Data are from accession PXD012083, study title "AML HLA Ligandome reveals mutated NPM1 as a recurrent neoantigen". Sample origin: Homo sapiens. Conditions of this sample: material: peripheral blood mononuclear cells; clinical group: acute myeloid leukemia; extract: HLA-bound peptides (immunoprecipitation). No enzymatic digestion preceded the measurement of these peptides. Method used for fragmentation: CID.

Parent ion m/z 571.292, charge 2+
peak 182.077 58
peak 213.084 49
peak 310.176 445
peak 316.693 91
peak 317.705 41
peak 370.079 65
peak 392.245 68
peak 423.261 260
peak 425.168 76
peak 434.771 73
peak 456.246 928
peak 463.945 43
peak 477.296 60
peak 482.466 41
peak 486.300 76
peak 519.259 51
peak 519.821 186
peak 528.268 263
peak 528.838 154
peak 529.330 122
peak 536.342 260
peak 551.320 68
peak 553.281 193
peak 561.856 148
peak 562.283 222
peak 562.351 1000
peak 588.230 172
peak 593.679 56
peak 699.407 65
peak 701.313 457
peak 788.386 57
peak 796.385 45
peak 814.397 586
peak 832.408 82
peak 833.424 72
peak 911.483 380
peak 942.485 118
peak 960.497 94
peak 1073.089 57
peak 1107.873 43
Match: ETPDYLLKY (firm)
Modifications: none; Formula: C54H80N10O17; Calculated monoisotopic mass: 1140.5703 Da; Intensity explained: 57%; Backbone bonds with an ion: 6 of 8; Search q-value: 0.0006; Taxon: Homo sapiens; Observed mass: 1140.569 Da; Residues the ladder does not order: E1-T2, P3-D4
Fragment matches:
y2 310.176
y3 423.261
y4 536.342
y5 699.407
y7 911.483
y7++ 456.246
b7 832.408
b8 960.497
b2-H2O 213.084
b4-H2O 425.168
b5-H2O 588.230
b6-H2O 701.313
b7-H2O 814.397
b8-H2O 942.485
prec-H2O++ 562.283